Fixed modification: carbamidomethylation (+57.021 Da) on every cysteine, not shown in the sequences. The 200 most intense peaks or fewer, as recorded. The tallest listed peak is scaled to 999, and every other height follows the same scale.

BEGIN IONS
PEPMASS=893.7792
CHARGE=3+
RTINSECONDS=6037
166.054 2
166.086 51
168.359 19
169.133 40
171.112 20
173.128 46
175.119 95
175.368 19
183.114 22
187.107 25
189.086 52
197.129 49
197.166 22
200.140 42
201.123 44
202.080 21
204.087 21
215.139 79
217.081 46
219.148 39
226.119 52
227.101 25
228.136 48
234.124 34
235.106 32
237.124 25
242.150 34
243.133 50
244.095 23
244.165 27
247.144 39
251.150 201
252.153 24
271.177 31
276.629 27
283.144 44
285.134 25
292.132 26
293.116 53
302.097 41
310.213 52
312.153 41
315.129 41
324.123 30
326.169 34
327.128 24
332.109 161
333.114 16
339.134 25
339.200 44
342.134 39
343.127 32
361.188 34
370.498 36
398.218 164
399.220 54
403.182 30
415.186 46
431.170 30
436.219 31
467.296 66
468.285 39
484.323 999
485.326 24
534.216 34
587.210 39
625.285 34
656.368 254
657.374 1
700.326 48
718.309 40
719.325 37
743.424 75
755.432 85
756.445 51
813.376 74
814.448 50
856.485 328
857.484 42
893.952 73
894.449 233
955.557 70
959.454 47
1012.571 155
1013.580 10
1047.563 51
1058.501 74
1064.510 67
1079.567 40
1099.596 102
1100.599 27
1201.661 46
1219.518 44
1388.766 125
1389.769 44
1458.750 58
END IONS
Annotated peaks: 175.119 [y(1)], 484.323 [y(4)], 656.368 [y(6)], 755.432 [y(7)], 856.485 [y(8)], 955.557 [y(9)], 1012.571 [y(10)], 1099.596 [y(11)], 1458.750 [y(14)], 243.133 [b(2)], 415.186 [b(4)], 718.309 [b(7)], 959.454 [b(9)], 1058.501 [b(10)], 271.177 [y(2)-17], 467.296 [y(4)-17], 813.376 [b(8)-18], 215.139 [a(2)], 169.133 [internal-PV-28], 173.128 [internal-VT-28], 183.114 [internal-VT-18], 189.086 [internal-TS], 197.129 [internal-PV], 200.140 [internal-QV-28], 201.123 [internal-VT], 228.136 [internal-QV], 242.150 [internal-IQ], 302.097 [internal-EGD], 310.213 [internal-PVL], 312.153 [internal-DPV], 485.326 [y(4)+i], 657.374 [y(6)+i], 857.484 [y(8)+i], 1013.580 [y(10)+i], 1100.599 [y(11)+i]
First choice: LEGDMATIQVYEETSGVTVGDPVLR, 99%
Mods: none | Intensity explained: 53% | Backbone bonds with an ion: 14 of 24 | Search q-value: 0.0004 | Residues the ladder does not order: L1-E2, G3-D4, M5-T7, I8-Q9, E12-T14, G20-D21, P22-L24

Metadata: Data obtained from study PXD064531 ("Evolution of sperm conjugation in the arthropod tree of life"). The sample: organism: Cuerna striata; material: spermatostyles (pooled from several males); extract: SDS-PAGE gel slice, in-gel tryptic digest; fraction: gel slice 2. Proteolytic enzyme: trypsin. What were the spectra measured on? Orbitrap Fusion Lumos.